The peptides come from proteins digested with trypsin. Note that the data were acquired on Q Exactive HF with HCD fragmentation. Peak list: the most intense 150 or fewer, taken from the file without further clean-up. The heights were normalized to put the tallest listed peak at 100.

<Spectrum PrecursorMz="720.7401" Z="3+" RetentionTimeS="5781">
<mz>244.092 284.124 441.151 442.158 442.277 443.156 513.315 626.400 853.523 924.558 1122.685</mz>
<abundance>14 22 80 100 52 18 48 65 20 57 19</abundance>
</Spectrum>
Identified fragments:
442.277 → y4
513.315 → y5
626.400 → y6
853.523 → y8
924.558 → y9
1122.685 → y11
244.092 → b2
284.124 → int PAD
Proposed sequence: DQPADLLADVVVANILAGPLR
Probability correct: 90%
Chemical formula: C96H162N26O30
Error: +1.6 ppm
Cleavages seen: 7 of 20
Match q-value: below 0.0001
Observed mass: 2159.198 Da
Stretches of unproven order: D1-Q2, P3-V10, N14-I15, G18-R21